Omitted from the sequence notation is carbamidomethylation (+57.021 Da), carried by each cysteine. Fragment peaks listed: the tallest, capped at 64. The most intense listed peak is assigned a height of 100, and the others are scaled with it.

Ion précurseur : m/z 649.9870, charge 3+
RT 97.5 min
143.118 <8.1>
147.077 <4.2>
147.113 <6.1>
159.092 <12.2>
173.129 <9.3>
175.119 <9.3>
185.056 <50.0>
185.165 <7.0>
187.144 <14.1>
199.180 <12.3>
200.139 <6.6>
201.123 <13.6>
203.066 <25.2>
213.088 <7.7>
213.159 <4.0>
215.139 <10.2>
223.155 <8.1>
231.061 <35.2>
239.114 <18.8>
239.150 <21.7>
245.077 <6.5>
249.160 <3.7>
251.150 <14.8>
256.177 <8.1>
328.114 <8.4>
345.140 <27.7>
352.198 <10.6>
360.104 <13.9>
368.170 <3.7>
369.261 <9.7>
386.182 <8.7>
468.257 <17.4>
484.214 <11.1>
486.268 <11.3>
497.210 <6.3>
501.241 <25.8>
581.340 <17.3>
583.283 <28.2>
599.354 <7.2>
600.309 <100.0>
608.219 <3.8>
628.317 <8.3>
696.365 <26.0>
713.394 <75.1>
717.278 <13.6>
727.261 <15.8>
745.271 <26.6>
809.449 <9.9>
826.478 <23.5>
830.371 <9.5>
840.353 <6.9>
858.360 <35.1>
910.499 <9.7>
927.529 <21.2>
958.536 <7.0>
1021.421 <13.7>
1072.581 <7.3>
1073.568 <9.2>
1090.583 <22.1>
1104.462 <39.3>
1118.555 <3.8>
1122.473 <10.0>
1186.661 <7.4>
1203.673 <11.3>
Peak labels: y3 at 345.140; y4 at 501.241; y5 at 600.309; y6 at 713.394; y7 at 826.478; y8 at 927.529; y9 at 1090.583; y10 at 1203.673; b2 at 231.061; b3 at 360.104; b5 at 608.219; b6 at 745.271; b7 at 858.360; b8 at 1021.421; b9 at 1122.473; y3-17 at 328.114; y4-17 at 484.214; y5-17 at 583.283; y6-17 at 696.365; y7-17 at 809.449; y8-17 at 910.499; y9-18 at 1072.581; y9-17 at 1073.568; b6-18 at 727.261; b7-18 at 840.353; b9-18 at 1104.462; a2 at 203.066; a6 at 717.278; a7 at 830.371; int. IV-28 at 185.165; int. TL-28 at 187.144; int. PD at 213.088; int. IV at 213.159; int. TL at 215.139; int. HL-28 at 223.155; int. TH at 239.114; int. DE at 245.077; int. HL at 251.150; int. VR at 256.177; int. THL at 352.198; int. FTH-18 at 368.170; int. IVR at 369.261; int. FTH at 386.182; int. VRPD at 468.257
Leading candidate: DDEFTHLYTLIVRPDN - 0.99
Modified residues: none; Precursor mass error: +0.9 ppm; Intensity explained: 78%; Precursor neutral mass: 1946.939 Da; Order not shown by the fragments: F4-T5, P14-N16

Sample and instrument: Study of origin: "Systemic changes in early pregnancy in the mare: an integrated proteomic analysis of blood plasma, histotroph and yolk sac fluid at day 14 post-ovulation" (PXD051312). Derived from Equus caballus. The digest was prepared with trypsin. Peptides were fragmented with HCD.